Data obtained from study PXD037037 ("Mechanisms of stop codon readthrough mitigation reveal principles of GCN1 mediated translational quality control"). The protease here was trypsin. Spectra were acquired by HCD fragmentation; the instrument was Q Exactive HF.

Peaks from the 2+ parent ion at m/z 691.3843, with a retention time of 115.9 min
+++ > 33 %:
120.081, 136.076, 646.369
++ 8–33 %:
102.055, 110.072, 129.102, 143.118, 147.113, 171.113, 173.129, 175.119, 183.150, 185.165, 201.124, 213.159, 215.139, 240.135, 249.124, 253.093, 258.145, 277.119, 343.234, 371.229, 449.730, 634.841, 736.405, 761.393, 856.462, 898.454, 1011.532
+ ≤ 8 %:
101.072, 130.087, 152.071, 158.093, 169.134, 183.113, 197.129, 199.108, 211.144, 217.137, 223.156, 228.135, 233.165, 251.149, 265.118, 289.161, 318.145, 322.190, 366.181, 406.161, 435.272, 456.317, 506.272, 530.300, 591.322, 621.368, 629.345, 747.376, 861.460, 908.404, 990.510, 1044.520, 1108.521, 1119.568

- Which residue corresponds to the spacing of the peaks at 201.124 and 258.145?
  The spacing comes out at 57.021. That corresponds to glycine (G), residue mass 57.021.

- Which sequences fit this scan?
  1) LSGLLHDPLFNR (confidence 99%)

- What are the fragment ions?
  y(1) at 175.119, y(2) at 289.161, y(5) at 646.369, y(6) at 761.393, y(7) at 898.454, y(7)²⁺ at 449.730, y(8) at 1011.532, y(8)²⁺ at 506.272, y(10)²⁺ at 591.322, y(11)²⁺ at 634.841, b(2) at 201.124, b(3) at 258.145, b(4) at 371.229, b(6) at 621.368, b(7) at 736.405, y(1)-NH3 at 158.093, y(5)-NH3 at 629.345, b(2)-H2O at 183.113, b(3)-H2O at 240.135, a(2) at 173.129, a(4) at 343.234, internal GL-CO at 143.118, internal GL at 171.113, internal PL-CO at 183.150, internal PL at 211.144, internal LH-CO at 223.156, internal LH at 251.149, internal HD at 253.093, immonium H at 110.072, immonium F at 120.081